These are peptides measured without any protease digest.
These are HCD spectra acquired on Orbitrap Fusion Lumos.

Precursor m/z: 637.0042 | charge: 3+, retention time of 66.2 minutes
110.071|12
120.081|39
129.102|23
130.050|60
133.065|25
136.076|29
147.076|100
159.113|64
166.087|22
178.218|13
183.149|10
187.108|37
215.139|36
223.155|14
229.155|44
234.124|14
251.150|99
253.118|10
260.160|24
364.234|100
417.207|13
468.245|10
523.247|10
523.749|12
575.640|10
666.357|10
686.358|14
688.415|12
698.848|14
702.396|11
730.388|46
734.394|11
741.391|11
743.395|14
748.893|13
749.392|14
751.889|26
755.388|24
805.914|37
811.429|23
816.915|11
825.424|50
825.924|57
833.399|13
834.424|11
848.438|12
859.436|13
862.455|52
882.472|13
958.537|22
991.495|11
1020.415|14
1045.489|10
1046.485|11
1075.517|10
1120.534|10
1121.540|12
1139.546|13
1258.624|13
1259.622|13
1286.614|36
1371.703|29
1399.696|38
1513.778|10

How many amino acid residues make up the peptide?
The peptide is 16 residues long.

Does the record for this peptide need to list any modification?
No, nothing to report.

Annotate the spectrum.
immonium H (110.071) | immonium F (120.081) | y1-NH3 (130.050) | y1 (147.076) | int(LT) (215.139) | a2 (223.155) | b2 (251.150) | y2 (260.160) | b3 (364.234) | b11++ (666.357) | b6 (688.415) | y6 (734.394) | b13++ (751.889) | b14-NH3++ (816.915) | b14++ (825.424) | b14++ isotope (825.924) | y7 (862.455) | y8 (991.495) | y9 (1120.534) | y9 isotope (1121.540)

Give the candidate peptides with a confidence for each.
LHLPNLTEEQRNGFIQ
Match probability: 0.99

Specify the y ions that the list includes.
y1, y2, y6, y7, y8 and y9.

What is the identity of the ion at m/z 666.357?
Ion: b11++. m/z: 666.357. Corresponds to the first 11 residues (LHLPNLTEEQR), charge 2+.

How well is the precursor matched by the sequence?
The mass error is +2.8 ppm, as the calculated m/z is 637.0024.

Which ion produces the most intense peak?
The signal at m/z 147.076 corresponds to y1, namely the last residue (Q), charge 1+.